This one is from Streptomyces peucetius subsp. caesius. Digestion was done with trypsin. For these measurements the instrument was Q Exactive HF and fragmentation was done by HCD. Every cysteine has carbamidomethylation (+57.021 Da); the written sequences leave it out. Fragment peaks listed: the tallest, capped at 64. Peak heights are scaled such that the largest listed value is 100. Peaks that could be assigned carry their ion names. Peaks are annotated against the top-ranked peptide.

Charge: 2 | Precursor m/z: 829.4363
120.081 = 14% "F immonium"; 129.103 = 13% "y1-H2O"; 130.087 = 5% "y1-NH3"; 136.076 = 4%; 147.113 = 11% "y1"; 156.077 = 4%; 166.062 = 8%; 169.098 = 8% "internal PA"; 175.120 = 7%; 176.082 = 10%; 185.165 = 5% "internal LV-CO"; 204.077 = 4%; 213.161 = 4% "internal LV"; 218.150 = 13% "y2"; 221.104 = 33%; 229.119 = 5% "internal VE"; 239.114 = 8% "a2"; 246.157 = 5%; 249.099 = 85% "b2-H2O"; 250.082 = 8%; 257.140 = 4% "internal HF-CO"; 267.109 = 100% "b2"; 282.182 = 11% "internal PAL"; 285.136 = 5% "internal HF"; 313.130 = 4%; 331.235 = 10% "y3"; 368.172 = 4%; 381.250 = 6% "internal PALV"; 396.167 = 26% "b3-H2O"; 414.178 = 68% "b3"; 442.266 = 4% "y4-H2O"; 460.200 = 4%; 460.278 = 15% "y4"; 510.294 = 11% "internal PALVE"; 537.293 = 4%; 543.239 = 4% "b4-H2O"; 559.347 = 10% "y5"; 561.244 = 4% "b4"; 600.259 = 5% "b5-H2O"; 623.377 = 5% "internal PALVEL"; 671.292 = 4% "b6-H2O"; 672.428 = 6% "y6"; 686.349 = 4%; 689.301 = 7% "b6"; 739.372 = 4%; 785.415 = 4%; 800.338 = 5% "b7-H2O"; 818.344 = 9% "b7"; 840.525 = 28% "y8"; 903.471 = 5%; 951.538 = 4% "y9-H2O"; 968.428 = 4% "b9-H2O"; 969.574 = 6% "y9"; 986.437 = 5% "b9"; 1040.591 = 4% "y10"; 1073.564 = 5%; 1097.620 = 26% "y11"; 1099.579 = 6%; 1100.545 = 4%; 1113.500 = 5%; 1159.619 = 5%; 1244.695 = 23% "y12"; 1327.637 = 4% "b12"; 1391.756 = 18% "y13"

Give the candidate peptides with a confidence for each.
- EHFFGAEPALVELAK (confidence 99%)

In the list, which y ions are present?
y1, y2, y3, y4, y5, y6, y8, y9, y10, y11, y12 and y13.

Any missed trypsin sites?
No site was missed.

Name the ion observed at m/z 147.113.
Ion: y1. m/z: 147.113. Corresponds to the last residue (K), charge 1+.